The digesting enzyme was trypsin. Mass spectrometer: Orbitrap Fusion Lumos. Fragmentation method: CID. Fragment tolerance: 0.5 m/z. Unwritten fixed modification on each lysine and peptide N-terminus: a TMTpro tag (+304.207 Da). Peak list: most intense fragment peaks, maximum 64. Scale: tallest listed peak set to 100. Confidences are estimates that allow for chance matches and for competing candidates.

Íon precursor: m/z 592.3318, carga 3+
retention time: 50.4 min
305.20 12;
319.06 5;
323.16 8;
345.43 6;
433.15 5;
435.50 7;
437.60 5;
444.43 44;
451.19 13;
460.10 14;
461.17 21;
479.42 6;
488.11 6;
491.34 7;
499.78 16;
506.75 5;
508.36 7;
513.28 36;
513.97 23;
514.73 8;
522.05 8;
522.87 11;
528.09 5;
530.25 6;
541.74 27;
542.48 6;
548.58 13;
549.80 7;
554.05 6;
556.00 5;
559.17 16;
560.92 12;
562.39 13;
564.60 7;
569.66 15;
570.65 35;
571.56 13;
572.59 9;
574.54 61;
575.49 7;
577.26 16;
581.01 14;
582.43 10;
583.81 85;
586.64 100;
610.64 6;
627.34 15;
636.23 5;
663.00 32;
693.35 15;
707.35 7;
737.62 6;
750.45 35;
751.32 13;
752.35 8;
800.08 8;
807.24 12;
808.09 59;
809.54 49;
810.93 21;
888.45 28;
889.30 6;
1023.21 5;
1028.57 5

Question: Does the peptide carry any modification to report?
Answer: The answer is no.

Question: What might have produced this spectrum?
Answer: QQQQAHGGNAK [99%]

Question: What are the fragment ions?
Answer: 451.19: y1, 636.23: y3, 693.35: y4, 750.45: y5, 444.43: y6(2+), 433.15: b1, 888.45: b5, 513.28: b6(2+), 541.74: b7(2+), 570.65: b8(2+), 627.34: b9(2+), 663.00: b10(2+), 586.64: p-H2O(3+), 751.32: y5 isotope, 889.30: b5 isotope

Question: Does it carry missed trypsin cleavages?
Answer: It has none.

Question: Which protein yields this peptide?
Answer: Cytoskeleton-associated protein 2-like (Ckap2l, Q7TS74), residues 149 to 159.

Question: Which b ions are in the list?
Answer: b1, b5, b6, b7, b8, b9 and b10.

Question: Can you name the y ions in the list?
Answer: y1, y3, y4, y5 and y6.